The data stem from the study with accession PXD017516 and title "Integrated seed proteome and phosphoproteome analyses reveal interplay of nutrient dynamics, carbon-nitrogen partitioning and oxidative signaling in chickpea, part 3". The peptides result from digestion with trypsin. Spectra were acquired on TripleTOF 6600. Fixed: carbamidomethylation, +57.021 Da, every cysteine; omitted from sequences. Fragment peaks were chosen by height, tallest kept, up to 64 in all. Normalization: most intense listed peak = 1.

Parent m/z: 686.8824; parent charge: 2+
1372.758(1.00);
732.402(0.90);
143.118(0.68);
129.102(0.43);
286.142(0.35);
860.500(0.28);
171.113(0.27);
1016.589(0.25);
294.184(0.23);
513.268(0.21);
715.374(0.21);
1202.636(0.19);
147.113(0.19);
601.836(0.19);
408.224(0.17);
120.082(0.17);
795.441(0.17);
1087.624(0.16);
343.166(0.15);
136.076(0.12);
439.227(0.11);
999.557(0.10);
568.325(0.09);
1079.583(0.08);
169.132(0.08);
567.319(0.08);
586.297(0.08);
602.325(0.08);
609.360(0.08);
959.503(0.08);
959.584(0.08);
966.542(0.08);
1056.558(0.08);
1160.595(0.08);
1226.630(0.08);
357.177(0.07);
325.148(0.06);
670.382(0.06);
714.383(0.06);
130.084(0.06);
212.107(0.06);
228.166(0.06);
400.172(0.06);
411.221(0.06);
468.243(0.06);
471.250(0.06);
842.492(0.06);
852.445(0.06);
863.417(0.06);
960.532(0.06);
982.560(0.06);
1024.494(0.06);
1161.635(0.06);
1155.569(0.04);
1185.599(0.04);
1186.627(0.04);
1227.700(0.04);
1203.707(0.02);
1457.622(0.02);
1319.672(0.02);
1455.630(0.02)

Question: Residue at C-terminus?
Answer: Lysine, symbol K.

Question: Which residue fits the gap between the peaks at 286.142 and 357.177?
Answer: The difference is 71.035, which corresponds to alanine (A), residue mass 71.037.

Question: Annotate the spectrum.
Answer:
ion	m/z
immonium F	120.082
y1-18	129.102
y1-17	130.084
a2	143.118
y1	147.113
b2	171.113
b3	286.142
y2	294.184
b4	357.177
y3	408.224
internal PNLN	439.227
b6	513.268
internal PNLNF	586.297
y11(2+)	601.836
y6-17	715.374
y6	732.402
b9	852.445
y7	860.500
y9-17	999.557
y9	1016.589
b11	1079.583
y10	1087.624
y11	1202.636
p	1372.758

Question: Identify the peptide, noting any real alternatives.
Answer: GIDAGVKPNLNFK
Posterior probability: 99%
Could also be: none found